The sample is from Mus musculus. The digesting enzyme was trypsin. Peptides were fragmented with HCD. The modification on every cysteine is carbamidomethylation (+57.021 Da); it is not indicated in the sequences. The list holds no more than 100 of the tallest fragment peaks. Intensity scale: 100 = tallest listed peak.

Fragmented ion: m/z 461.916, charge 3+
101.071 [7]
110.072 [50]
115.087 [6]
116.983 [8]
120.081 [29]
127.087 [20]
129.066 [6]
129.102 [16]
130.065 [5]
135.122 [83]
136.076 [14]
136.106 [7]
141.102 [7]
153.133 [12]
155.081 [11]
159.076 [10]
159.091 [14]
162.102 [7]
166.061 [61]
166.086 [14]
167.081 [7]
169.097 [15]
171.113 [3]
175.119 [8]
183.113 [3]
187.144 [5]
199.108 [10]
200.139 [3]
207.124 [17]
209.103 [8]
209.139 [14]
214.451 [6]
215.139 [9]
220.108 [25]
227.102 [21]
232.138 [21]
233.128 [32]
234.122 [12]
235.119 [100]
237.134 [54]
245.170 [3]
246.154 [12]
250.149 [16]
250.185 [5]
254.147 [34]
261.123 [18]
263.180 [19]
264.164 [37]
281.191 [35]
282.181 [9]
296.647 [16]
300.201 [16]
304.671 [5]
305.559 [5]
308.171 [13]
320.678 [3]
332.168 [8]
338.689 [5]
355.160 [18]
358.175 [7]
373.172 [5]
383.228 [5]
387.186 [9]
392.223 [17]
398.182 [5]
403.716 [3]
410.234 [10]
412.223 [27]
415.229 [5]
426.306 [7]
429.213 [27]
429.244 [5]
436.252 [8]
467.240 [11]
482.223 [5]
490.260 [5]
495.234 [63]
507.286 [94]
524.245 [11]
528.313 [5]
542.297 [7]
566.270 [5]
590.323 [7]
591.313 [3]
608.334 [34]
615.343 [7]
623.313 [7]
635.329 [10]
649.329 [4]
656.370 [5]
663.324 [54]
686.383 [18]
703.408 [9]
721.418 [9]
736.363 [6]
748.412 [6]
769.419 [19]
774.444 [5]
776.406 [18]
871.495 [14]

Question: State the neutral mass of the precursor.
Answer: 1382.726 Da. Working: subtract the proton mass 1.00728 from the m/z, then multiply by 3.

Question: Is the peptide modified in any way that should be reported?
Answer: Yes, list a heavy SILAC label on K12.

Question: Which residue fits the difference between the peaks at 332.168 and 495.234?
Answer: The spacing comes out at 163.066. That corresponds to tyrosine (Y), residue mass 163.063.

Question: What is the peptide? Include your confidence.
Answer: PHPYPALTPEQK(+6.02)
Certainty: 99%

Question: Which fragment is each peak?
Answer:
101.071,immonium Q
110.072,immonium H
135.122,y1-18
136.076,immonium Y
136.106,y1-17
141.102,int. PA-28
153.133,y1
169.097,int. PA
171.113,int. TP-28
187.144,int. LT-28
199.108,int. TP
207.124,a2
215.139,int. LT
227.102,int. PE
233.128,int. PY-28
235.119,b2
254.147,y4^2
261.123,int. PY
263.180,y2-18
264.164,y2-17
281.191,y2
282.181,int. PAL
296.647,b5^2
304.671,y5^2
332.168,b3
355.160,int. PEQ
358.175,int. PYP
383.228,int. PALT
392.223,y3-18
398.182,int. HPY
410.234,y3
429.213,int. PYPA
436.252,y8-18^2
467.240,a4
490.260,y4-17
495.234,b4
507.286,y4
542.297,int. PYPAL
590.323,y5-18
591.313,y5-17
608.334,y5
635.329,y11-17^2
663.324,b6
703.408,y6-18
721.418,y6
748.412,a7
774.444,y7-18
776.406,b7
871.495,y8-18